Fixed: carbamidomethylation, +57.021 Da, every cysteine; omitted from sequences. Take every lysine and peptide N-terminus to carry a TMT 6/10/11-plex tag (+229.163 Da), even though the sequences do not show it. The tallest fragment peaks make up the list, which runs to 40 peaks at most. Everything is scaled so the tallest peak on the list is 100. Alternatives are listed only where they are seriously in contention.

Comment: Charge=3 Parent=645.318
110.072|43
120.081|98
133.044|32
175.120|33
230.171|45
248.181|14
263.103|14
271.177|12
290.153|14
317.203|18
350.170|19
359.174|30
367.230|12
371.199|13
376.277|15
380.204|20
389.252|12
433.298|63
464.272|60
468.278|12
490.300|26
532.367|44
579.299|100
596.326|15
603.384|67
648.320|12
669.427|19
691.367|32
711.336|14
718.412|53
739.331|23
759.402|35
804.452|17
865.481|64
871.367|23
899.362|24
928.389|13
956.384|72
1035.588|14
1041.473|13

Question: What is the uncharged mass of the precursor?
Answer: 1932.932 Da [(m/z − 1.00728) × 3].

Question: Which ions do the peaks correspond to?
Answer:
175.120 → y1 +R
389.252 → y3 +TL
490.300 → y4 +T
603.384 → y5 +L
718.412 → y6 +N(+0.98)
865.481 → y7 +F
1035.588 → y9 +GL
317.203 → b1 +S
464.272 → b2 +F
579.299 → b3 +D
739.331 → b4 +C
899.362 → b5 +C
956.384 → b6 +G
271.177 → y2-NH3
711.336 → a4
871.367 → a5
928.389 → a6
263.103 → internal FD
120.081 → F immonium
133.044 → C(cam) immonium
230.171 → cleaved tag

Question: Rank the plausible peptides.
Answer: SFDCCGLFN(+0.98)LTTLR
Confidence: very strong, 99%

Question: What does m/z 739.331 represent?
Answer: m/z 739.331: b4, the first 4 residues (SFDC), charge 1+.

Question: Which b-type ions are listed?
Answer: b1, b2, b3, b4, b5 and b6.